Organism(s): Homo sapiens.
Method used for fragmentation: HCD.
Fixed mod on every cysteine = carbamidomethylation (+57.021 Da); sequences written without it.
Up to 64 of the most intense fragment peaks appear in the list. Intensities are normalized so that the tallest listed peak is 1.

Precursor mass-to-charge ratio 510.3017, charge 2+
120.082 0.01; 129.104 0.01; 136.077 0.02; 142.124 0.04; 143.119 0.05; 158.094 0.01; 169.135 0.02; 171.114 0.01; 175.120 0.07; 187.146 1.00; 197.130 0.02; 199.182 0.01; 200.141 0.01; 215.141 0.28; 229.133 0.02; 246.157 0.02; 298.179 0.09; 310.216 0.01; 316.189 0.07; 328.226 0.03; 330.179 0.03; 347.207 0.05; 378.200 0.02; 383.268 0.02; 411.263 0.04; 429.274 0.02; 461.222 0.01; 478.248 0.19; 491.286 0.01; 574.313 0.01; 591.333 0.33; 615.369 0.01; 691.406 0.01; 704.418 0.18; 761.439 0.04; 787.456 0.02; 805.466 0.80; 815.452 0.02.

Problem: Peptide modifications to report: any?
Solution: No, none to report.

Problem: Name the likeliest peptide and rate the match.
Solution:
* TITLLMTAR, probability 99%

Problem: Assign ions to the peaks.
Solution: {"y1": 175.120, "y2": 246.157, "y3": 347.207, "y4": 478.248, "y5": 591.333, "y6": 704.418, "y7": 805.466, "b2": 215.141, "b3": 316.189, "b4": 429.274, "y1-NH3": 158.094, "y2-NH3": 229.133, "y3-NH3": 330.179, "y4-NH3": 461.222, "y7-H2O": 787.456, "b2-H2O": 197.130, "b3-H2O": 298.179, "b4-H2O": 411.263, "a2": 187.146, "internal ITL-H2O": 310.216, "internal ITL": 328.226}

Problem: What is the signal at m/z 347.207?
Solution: It is y3 at m/z 347.207: the last 3 residues (TAR), charge 1+.

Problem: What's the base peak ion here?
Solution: m/z 187.146 is labelled a2, which refers to the first 2 residues (TI), charge 1+, minus CO.

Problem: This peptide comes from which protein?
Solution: Urokinase plasminogen activator surface receptor (PLAUR, Q03405), residues 318 to 326.

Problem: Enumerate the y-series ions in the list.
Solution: y1, y2, y3, y4, y5, y6 and y7.